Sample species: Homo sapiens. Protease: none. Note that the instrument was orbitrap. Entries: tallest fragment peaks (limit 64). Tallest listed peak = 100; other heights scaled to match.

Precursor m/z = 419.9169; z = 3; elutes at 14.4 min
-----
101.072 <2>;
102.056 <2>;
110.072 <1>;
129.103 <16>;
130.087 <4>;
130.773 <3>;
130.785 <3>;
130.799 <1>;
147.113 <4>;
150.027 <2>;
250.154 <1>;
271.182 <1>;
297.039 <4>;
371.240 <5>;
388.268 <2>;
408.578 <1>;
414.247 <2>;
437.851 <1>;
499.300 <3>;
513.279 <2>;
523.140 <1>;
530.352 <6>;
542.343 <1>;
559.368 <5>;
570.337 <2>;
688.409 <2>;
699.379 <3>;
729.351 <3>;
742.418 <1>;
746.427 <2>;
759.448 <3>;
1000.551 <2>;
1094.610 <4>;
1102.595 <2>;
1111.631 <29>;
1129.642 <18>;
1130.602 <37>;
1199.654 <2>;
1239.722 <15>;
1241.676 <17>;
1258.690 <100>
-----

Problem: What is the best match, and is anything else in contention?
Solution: RTLQAEGRAKK 0.99

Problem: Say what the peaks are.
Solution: y1 = 147.113, y5 = 559.368, y6 = 688.409, y7 = 759.448, b3 = 371.240, b4 = 499.300, b4(2+) = 250.154, b5 = 570.337, b6 = 699.379, b10 = 1111.631, y1-H2O = 129.103, y1-NH3 = 130.087, y5-NH3 = 542.343, y7-NH3 = 742.418, b10-NH3 = 1094.610, parent-NH3(3+) = 414.247, imm. Q = 101.072, imm. E = 102.056

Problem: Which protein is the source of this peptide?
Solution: Transcription factor ATOH8 (ATOH8, Q96SQ7), residues 308 to 318.

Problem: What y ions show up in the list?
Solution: y1, y5, y6 and y7.